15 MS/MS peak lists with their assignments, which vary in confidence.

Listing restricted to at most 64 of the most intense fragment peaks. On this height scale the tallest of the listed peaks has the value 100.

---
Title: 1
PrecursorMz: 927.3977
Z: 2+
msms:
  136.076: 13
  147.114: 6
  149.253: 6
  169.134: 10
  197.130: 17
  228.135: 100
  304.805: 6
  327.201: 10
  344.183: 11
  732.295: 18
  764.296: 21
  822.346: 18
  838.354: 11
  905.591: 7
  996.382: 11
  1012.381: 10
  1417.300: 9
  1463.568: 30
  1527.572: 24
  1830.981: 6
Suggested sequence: LNVPGM[+15.9949]TEC[+71.0371]PSC[+71.0371]GEMK
Estimated probability: 0.80
Other possibilities: LNVPGMTEC[+71.0371]PSC[+71.0371]GEM[+15.9949]K (confidence 0.05)
The fragments leave the site open.
Peak labels, assuming the first:
147.114 → y1 +K
822.346 → y7
996.382 → y8 +C[+71.0371]
1527.572 → y13
764.296 → y13^2+
228.135 → b2 +LN
327.201 → b3 +V
732.295 → y13-CH4SO^2+
169.134 → int. VP-CO
197.130 → int. VP

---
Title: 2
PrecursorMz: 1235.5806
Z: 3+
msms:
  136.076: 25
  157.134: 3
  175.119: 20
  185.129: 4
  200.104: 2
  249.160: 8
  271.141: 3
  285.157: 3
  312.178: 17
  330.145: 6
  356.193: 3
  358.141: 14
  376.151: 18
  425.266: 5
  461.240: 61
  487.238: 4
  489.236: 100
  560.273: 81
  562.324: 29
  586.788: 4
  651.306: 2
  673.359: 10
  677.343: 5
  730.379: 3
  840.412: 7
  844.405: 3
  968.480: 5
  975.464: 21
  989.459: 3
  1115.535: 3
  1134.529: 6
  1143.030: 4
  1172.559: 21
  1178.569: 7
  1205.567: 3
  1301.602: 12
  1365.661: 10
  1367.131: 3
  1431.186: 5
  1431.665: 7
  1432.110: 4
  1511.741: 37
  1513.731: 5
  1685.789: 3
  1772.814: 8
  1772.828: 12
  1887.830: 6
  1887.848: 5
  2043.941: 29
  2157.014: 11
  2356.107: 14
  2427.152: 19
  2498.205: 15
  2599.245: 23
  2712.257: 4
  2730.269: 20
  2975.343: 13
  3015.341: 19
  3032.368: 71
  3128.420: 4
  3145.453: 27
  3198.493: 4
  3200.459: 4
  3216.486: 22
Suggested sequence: [-17.0265]-QTYIALGNMMTAAAQIGVDSC[+71.0371]PIEGFQYDHIHR
Estimated probability: 0.90
Peak labels:
175.119 → y1 +R
312.178 → y2 +H
425.266 → y3 +I
562.324 → y4 +H
677.343 → y5 +D
840.412 → y6 +Y
968.480 → y7 +Q
1115.535 → y8 +F
1172.559 → y9 +G
586.788 → y9^2+
1301.602 → y10 +E
651.306 → y10^2+
1511.741 → y12 +PI
1685.789 → y13 +C[+71.0371]
1772.814 → y14 +S
1887.848 → y15 +D
2043.941 → y17 +GV
2157.014 → y18 +I
1143.030 → y19^2+ +Q
2356.107 → y20 +A
1178.569 → y20^2+
2427.152 → y21 +A
2498.205 → y22 +A
2599.245 → y23 +T
2730.269 → y24 +M
1365.661 → y24^2+
1431.186 → y25^2+ +M
2975.343 → y26 +N
3032.368 → y27 +G
3145.453 → y28 +L
3216.486 → y29 +A
376.151 → b3 +[-17.0265]-QTY
489.236 → b4 +I
560.273 → b5 +A
673.359 → b6 +L
730.379 → b7 +G
844.405 → b8 +N
975.464 → b9 +M
1134.529 → y19-NH3^2+
1205.567 → y21-NH3^2+
2712.257 → y24-H2O
3015.341 → y27-NH3
3128.420 → y28-NH3
3198.493 → y29-H2O
358.141 → b3-H2O
461.240 → a4
157.134 → int. IA-CO
185.129 → int. IA
200.104 → int. AQ
271.141 → int. AAQ
285.157 → int. LGN
356.193 → int. ALGN
136.076 → immonium Y

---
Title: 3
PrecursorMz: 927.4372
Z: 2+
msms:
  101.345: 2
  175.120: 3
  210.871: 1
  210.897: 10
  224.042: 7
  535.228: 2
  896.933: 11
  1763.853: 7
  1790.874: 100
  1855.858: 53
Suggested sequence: M[+15.9949]RVNITLAC[+71.0371]TEC[+71.0371]GER
Estimated probability: 0.60
Other possibilities: another sequence or form (confidence 0.40)
Peak labels:
175.120 → y1 +R
535.228 → y4 +C[+71.0371]GE

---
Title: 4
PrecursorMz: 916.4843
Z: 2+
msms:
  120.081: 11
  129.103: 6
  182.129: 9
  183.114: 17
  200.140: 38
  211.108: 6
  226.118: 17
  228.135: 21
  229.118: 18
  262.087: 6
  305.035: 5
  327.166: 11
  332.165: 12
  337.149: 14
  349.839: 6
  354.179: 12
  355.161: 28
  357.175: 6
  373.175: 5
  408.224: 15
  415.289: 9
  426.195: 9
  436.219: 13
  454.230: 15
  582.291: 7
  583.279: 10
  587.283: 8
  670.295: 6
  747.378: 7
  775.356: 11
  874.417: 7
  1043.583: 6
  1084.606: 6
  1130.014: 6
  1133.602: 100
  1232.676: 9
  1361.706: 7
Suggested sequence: QVGSVEVPQEAFMAVLK
Estimated probability: 0.90
Peak labels:
1133.602 → y10
1232.676 → y11 +V
1361.706 → y12 +E
228.135 → b2 +QV
129.103 → y1-H2O
211.108 → b2-NH3
354.179 → b4-H2O
355.161 → b4-NH3
454.230 → b5-NH3
582.291 → b6-H2O
583.279 → b6-NH3
200.140 → a2
226.118 → int. PQ
229.118 → int. VE
373.175 → int. GSVE
120.081 → immonium F

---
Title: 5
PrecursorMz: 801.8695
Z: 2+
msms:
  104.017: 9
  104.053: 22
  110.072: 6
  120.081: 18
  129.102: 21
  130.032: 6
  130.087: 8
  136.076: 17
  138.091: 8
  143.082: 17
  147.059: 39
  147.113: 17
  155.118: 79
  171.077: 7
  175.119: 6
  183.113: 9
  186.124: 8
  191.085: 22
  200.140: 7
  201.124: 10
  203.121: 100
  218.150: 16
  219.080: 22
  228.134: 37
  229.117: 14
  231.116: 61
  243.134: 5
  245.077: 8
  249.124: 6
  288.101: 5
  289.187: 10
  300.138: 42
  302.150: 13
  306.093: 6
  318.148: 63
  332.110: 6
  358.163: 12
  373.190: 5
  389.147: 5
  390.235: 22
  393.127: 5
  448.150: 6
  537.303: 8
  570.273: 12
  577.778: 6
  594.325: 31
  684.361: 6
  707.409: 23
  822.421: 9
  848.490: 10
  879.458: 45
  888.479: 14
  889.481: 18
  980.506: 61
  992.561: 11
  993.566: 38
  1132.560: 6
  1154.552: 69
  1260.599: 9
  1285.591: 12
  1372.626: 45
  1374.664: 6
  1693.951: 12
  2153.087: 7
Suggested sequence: VMSMC[+71.0371]TGDLGFTAAK
Estimated probability: 0.90
Peak labels:
147.113 → y1 +K
218.150 → y2 +A
289.187 → y3 +A
390.235 → y4 +T
537.303 → y5 +F
594.325 → y6 +G
707.409 → y7 +L
879.458 → y9 +GD
980.506 → y10 +T
1154.552 → y11 +C[+71.0371]
577.778 → y11^2+
1285.591 → y12 +M
1372.626 → y13 +S
231.116 → b2 +VM
318.148 → b3 +S
129.102 → y1-H2O
130.087 → y1-NH3
200.140 → y2-H2O
201.124 → y2-NH3
300.138 → b3-H2O
203.121 → a2
143.082 → int. AA
191.085 → int. MS-CO
219.080 → int. MS
229.117 → int. DL
249.124 → int. FT
306.093 → int. MC[+71.0371]
393.127 → int. SMC[+71.0371]
448.150 → int. C[+71.0371]TGD
104.053 → immonium M
120.081 → immonium F

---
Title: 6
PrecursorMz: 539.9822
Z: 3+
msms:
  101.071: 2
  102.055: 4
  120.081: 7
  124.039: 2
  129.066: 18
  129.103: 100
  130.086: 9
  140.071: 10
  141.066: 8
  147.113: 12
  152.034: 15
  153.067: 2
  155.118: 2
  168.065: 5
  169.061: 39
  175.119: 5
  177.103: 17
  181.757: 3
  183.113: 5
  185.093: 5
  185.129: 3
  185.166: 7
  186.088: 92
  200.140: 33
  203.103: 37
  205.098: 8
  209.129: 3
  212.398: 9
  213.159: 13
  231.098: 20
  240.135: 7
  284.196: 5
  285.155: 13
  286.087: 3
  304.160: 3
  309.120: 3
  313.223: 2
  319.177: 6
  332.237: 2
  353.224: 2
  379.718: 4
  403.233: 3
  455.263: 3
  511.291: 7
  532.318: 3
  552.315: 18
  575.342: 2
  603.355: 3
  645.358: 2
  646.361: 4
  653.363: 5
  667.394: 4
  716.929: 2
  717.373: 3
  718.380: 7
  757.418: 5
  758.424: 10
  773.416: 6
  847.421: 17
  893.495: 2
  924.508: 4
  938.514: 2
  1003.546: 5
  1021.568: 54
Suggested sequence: no peptide assigned

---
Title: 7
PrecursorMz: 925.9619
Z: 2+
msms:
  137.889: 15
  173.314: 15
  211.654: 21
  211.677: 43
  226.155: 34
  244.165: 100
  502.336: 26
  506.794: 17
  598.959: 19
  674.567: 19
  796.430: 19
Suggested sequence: M[Oxidation]THVLRGEDHISNTPK
Estimated probability: 0.60
Other possibilities: another sequence or form (confidence 0.40)
Peak labels:
244.165 → y2 +PK
796.430 → y7
226.155 → y2-H2O

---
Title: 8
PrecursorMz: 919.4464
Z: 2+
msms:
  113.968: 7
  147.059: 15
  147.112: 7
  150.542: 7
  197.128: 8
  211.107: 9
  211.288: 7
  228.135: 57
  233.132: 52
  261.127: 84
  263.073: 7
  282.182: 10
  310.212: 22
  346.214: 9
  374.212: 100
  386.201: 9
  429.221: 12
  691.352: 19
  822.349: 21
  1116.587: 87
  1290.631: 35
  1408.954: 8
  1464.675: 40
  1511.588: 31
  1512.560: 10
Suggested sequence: M[+15.9949]LIC[+71.0371]C[+71.0371]PTNITSVEQK
Estimated probability: 0.90
Peak labels:
147.112 → y1 +K
691.352 → y6
1116.587 → y10
1290.631 → y11 +C[+71.0371]
1464.675 → y12 +C[+71.0371]
261.127 → b2 +M[+15.9949]L
374.212 → b3 +I
386.201 → y3-H2O
197.128 → b2-CH4SO
310.212 → b3-CH4SO
233.132 → a2
346.214 → a3
228.135 → int. NI

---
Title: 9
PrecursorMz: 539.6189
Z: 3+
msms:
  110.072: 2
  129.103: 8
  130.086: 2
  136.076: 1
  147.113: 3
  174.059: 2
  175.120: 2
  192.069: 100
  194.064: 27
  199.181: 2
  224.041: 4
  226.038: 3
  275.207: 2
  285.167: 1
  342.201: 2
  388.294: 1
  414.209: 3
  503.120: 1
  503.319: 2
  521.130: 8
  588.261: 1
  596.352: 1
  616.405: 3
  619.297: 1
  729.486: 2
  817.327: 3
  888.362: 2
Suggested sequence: RQEC[+71.0371]NDALLDLKK
Estimated probability: 0.90
Peak labels:
147.113 → y1 +K
275.207 → y2 +K
388.294 → y3 +L
503.319 → y4 +D
616.405 → y5 +L
729.486 → y6 +L
285.167 → b2 +RQ
414.209 → b3 +E
588.261 → b4 +C[+71.0371]
817.327 → b6 +ND
888.362 → b7 +A
129.103 → y1-H2O
130.086 → y1-NH3

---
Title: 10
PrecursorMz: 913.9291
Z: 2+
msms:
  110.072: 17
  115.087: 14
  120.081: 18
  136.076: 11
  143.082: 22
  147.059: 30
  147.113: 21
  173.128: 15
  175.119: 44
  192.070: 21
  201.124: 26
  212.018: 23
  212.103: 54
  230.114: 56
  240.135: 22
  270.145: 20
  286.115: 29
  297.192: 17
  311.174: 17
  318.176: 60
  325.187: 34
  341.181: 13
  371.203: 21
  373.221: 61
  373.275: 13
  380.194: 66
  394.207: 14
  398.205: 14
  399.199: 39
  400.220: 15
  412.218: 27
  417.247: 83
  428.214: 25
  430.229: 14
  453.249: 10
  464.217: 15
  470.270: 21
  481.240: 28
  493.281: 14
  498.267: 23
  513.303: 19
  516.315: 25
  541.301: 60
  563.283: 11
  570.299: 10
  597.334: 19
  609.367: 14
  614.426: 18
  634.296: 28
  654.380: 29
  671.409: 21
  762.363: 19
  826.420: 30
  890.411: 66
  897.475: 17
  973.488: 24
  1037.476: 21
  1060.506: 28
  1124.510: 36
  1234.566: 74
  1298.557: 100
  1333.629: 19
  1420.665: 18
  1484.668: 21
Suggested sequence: AASLSVC[+71.0371]SFGAQGGM[+15.9949]PTR
Estimated probability: 0.90
Peak labels:
175.119 → y1 +R
373.221 → y3 +PT
634.296 → y6 +GGM[+15.9949]
762.363 → y7 +Q
890.411 → y9 +GA
1037.476 → y10 +F
1124.510 → y11 +S
1298.557 → y12 +C[+71.0371]
1484.668 → y14 +SV
143.082 → b2 +AA
230.114 → b3 +S
430.229 → b5 +LS
570.299 → y6-CH4SO
826.420 → y9-CH4SO
973.488 → y10-CH4SO
1234.566 → y12-CH4SO
1333.629 → y13-CH4SO
1420.665 → y14-CH4SO
212.103 → b3-H2O
325.187 → b4-H2O
412.218 → b5-H2O
115.087 → a2
120.081 → immonium F

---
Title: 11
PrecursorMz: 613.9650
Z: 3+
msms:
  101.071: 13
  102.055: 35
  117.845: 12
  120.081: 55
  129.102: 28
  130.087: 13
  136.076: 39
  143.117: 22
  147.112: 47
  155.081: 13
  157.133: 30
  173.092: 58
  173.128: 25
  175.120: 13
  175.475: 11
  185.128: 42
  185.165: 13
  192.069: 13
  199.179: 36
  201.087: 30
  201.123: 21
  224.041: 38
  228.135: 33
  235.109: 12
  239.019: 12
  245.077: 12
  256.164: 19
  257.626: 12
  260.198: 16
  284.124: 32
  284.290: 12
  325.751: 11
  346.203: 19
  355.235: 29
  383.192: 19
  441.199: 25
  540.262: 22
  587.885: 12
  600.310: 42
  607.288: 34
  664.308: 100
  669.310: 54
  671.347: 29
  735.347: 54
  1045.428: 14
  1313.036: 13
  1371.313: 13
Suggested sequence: AETVAYEDLLAGGGM[Oxidation]AGAK
Estimated probability: 0.90
Peak labels:
147.112 → y1 +K
346.203 → y4 +AGA
607.288 → y7 +GGM[Oxidation]
664.308 → y8 +G
735.347 → y9 +A
201.087 → b2 +AE
129.102 → y1-H2O
130.087 → y1-NH3
201.123 → y2-NH3
600.310 → y8-CH4SO
671.347 → y9-CH4SO
284.124 → b3-H2O
383.192 → b4-H2O
173.092 → a2
355.235 → int. LLAG
102.055 → immonium E
136.076 → immonium Y

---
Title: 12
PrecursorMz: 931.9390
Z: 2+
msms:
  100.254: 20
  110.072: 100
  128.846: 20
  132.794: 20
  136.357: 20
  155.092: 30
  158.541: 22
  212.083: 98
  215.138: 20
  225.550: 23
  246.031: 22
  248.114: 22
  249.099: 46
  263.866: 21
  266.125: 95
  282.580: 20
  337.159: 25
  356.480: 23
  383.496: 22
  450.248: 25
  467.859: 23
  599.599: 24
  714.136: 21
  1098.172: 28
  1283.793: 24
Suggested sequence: HQALGLTDQEAVDM[Oxidation]YR
Estimated probability: 0.60
Other possibilities: another sequence or form (confidence 0.40)
Peak labels:
266.125 → b2 +HQ
337.159 → b3 +A
450.248 → b4 +L
248.114 → b2-H2O
249.099 → b2-NH3
110.072 → immonium H

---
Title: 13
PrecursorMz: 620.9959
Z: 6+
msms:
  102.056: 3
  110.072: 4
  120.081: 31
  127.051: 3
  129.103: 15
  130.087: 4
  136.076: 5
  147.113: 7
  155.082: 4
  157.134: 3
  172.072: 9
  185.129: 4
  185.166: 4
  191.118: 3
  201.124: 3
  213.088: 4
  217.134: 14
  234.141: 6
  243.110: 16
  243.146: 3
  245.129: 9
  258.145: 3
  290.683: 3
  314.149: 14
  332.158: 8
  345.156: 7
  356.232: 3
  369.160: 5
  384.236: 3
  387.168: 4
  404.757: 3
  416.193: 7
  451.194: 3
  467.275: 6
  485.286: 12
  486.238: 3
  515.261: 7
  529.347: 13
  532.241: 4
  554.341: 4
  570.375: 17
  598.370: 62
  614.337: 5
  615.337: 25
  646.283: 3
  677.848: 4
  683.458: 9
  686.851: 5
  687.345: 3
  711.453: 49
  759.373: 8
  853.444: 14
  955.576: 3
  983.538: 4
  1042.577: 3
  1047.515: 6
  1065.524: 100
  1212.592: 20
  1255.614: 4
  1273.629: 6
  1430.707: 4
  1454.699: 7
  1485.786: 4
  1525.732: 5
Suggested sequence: RNITILPFSAENIKPGMTVIAGNAFPDTHPEIEK
Estimated probability: 0.90
Peak labels:
147.113 → y1 +K
615.337 → y5
853.444 → y7 +TH
1065.524 → y9 +PD
1212.592 → y10 +F
1454.699 → y13 +GNA
1525.732 → y14 +A
384.236 → b3 +RNI
485.286 → b4 +T
243.146 → b4^2+
598.370 → b5 +I
711.453 → b6 +L
356.232 → b6^2+
404.757 → b7^2+ +P
955.576 → b8 +F
129.103 → y1-H2O
130.087 → y1-NH3
258.145 → y2-H2O
1047.515 → y9-H2O
467.275 → b4-H2O
234.141 → b4-H2O^2+
290.683 → b5-H2O^2+
983.538 → b18-H2O^2+
570.375 → a5
683.458 → a6
155.082 → int. PG
157.134 → int. IA-CO
172.072 → int. GN
185.129 → int. IA
201.124 → int. TV
213.088 → int. PD
217.134 → int. PF-CO
243.110 → int. AGN
245.129 → int. PF
314.149 → int. AGNA
451.194 → int. PDTH
486.238 → int. PGMTV
532.241 → int. PFSAE
646.283 → int. PFSAEN
102.056 → immonium E
110.072 → immonium H
120.081 → immonium F

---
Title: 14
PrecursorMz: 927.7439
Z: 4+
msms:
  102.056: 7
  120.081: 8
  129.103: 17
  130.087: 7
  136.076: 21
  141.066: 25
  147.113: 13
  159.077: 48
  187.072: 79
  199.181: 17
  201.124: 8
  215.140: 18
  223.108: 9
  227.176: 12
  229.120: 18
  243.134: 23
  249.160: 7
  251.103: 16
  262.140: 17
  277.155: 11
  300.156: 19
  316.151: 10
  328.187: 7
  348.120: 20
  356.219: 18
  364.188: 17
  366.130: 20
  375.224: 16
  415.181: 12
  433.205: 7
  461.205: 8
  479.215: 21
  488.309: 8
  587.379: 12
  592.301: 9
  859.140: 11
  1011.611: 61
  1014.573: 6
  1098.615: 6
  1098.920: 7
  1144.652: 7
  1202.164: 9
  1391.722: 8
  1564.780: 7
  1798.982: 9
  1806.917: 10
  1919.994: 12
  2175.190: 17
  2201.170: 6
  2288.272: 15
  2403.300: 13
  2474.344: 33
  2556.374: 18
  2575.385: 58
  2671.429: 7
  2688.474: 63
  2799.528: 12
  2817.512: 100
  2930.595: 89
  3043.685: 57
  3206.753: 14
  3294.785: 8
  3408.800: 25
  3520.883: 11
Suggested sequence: GELDSYLIEITADIFTKKDEETGKPLVDVILDK
Estimated probability: 0.99
Peak labels:
147.113 → y1 +K
262.140 → y2 +D
375.224 → y3 +L
488.309 → y4 +I
587.379 → y5 +V
1011.611 → y9
1798.982 → y16
1014.573 → y18^2+ +TK
2175.190 → y19 +F
2288.272 → y20 +I
1144.652 → y20^2+
2403.300 → y21 +D
1202.164 → y21^2+
2474.344 → y22 +A
2575.385 → y23 +T
859.140 → y23^3+
2688.474 → y24 +I
2817.512 → y25 +E
2930.595 → y26 +I
3043.685 → y27 +L
3206.753 → y28 +Y
1098.615 → y29^3+ +S
3408.800 → y30 +D
187.072 → b2 +GE
300.156 → b3 +L
415.181 → b4 +D
129.103 → y1-H2O
130.087 → y1-NH3
2671.429 → y24-NH3
2799.528 → y25-H2O
159.077 → a2
199.181 → int. LI-CO
201.124 → int. LD-CO
215.140 → int. IT
223.108 → int. SY-CO
227.176 → int. LI
229.120 → int. LD
243.134 → int. EL
249.160 → int. YL-CO
251.103 → int. SY
277.155 → int. YL
316.151 → int. LDS
328.187 → int. LVD
348.120 → int. DSY-H2O
356.219 → int. LIE
364.188 → int. SYL
366.130 → int. DSY
479.215 → int. LDSY
102.056 → immonium E
120.081 → immonium F
136.076 → immonium Y

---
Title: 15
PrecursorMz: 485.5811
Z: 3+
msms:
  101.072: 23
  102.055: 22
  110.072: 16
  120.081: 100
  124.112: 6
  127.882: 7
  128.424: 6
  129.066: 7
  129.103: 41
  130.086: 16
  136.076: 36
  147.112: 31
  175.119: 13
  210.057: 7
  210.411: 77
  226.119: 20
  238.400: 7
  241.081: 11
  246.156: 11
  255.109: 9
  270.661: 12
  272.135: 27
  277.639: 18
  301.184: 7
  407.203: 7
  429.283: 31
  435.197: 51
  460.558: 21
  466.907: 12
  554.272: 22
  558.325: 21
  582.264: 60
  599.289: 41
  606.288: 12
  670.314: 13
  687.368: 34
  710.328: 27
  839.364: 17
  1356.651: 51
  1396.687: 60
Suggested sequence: QQNVEAAEKYFK
Estimated probability: 0.45
Other possibilities: another sequence or form (confidence 0.55)
Peak labels:
147.112 → y1 +K
599.289 → b5
670.314 → b6 +A
129.103 → y1-H2O
130.086 → y1-NH3
101.072 → a1
102.055 → immonium E
120.081 → immonium F
136.076 → immonium Y

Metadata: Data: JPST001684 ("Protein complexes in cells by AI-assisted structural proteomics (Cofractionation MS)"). Sample: Bacillus subtilis subsp. subtilis str. 168. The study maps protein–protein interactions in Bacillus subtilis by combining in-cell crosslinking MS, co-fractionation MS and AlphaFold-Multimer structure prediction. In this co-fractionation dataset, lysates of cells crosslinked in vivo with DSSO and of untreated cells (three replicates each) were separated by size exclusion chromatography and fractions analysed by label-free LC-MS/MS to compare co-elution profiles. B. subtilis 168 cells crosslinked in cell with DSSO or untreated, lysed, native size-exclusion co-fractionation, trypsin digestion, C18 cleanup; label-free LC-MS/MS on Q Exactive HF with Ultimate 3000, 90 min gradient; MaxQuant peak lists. Proteins were digested with trypsin.